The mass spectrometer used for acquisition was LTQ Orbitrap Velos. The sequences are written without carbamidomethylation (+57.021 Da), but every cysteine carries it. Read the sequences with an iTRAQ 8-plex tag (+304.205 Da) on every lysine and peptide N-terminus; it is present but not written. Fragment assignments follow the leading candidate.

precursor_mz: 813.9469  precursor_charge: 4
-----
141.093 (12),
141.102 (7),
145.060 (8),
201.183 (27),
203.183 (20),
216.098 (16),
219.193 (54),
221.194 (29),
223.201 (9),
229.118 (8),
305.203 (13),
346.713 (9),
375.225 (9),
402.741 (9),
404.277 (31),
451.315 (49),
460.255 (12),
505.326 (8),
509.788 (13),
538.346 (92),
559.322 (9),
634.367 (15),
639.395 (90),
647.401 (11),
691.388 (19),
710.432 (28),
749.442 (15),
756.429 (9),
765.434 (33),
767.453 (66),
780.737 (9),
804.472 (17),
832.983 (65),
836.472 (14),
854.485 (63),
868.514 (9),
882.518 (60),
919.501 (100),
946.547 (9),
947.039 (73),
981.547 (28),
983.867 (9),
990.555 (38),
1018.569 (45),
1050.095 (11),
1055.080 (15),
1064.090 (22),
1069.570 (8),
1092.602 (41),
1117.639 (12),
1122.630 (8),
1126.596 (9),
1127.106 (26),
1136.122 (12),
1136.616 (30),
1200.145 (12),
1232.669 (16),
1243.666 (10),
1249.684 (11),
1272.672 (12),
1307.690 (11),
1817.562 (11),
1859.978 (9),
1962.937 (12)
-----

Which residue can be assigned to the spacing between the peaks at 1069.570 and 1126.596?
The distance between the peaks is 57.026, which fits the residue mass of glycine (G), 57.021.

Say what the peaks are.
451.315: y1 +K | 538.346: y2 +S | 639.395: y3 +T | 710.432: y4 +A | 767.453: y5 +G | 854.485: y6 +S | 1069.570: y8 +SQ | 1126.596: y9 +G | 404.277: b1 +V | 505.326: b2 +T | 634.367: b3 +E | 691.388: b4 +G | 804.472: b5 +L | 919.501: b6 +D | 1018.569: b7 +V | 1117.639: b8 +V | 1232.669: b9 +D | 832.983: b10^2 +K | 882.518: b11^2 +V | 947.039: b12^2 +E | 990.555: b13^2 +S | 1064.090: b14^2 +F | 1092.602: b15^2 +G | 1136.122: b16^2 +S | 1200.145: b17^2 +Q | 1243.666: b18^2 +S | 1307.690: b20^2 +GA | 346.713: y4-H2O^2 | 749.442: y5-H2O | 375.225: y5-H2O^2 | 836.472: y6-H2O | 981.547: b13-H2O^2 | 1055.080: b14-H2O^2 | 1127.106: b16-H2O^2 | 145.060: internal-GS | 216.098: internal-SQ | 229.118: internal-LD | 647.401: internal-VDK | 1136.616: b16^2 M+1

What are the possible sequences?
1. VTEGLDVVDKVESFGSQSGATSK [almost certain, 99%]

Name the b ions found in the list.
b1, b2, b3, b4, b5, b6, b7, b8, b9, b10, b11, b12, b13, b14, b15, b16, b17, b18 and b20.

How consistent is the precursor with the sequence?
The error is -2.1 ppm relative to the theoretical m/z of 813.9486.